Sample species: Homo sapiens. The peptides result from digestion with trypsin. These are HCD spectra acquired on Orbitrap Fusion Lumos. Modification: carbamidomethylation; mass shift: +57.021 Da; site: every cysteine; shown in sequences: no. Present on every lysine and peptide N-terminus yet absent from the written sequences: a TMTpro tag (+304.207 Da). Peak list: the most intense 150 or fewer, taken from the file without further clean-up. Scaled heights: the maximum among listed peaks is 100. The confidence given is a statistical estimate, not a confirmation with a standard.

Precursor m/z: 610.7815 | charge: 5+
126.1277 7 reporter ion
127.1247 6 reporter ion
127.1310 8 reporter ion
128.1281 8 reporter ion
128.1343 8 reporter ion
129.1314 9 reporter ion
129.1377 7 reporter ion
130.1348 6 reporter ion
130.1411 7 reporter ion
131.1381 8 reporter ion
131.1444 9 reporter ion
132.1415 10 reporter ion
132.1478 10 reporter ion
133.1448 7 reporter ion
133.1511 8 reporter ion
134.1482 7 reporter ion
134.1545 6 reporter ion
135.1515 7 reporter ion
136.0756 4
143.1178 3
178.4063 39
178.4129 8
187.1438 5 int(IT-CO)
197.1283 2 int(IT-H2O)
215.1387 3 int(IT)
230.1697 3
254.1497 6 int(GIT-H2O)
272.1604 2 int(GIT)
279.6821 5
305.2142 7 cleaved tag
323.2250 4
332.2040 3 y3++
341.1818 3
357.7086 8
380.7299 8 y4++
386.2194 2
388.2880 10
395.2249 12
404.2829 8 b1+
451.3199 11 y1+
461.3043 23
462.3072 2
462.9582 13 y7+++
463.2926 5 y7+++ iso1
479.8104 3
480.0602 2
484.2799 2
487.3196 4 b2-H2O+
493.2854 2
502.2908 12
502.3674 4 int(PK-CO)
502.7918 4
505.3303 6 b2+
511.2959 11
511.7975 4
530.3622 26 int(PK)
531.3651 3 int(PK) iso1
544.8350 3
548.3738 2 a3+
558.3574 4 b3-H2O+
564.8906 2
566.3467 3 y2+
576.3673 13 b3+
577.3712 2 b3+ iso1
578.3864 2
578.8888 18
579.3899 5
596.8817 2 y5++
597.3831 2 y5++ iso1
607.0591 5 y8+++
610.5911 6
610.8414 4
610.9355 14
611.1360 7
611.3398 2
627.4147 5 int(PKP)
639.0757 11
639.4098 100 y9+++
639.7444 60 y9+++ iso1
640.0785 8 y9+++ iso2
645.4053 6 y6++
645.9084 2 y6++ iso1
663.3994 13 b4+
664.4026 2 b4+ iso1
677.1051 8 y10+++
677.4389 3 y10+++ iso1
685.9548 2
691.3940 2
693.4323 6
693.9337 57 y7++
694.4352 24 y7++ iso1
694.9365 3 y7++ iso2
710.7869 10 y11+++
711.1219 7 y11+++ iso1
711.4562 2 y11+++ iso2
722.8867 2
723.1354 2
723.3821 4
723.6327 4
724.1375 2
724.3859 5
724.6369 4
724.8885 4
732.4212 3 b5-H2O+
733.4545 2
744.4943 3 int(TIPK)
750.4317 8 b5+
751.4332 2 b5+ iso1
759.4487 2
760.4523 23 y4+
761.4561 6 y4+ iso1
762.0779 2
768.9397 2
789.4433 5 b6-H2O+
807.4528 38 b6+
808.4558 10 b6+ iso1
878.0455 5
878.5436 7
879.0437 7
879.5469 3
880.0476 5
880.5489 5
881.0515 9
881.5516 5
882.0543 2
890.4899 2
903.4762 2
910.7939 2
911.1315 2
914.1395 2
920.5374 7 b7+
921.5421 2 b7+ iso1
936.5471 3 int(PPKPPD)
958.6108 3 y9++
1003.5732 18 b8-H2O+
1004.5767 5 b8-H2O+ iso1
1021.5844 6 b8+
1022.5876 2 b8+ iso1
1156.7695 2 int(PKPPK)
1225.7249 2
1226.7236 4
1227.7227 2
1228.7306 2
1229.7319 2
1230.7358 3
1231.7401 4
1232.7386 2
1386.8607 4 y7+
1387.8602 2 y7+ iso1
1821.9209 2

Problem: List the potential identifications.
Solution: VTASSGITIPKPPKPPDK (0.99)

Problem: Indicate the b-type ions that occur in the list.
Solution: b1, b2, b3, b4, b5, b6, b7 and b8.

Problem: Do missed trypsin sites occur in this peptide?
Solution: None present.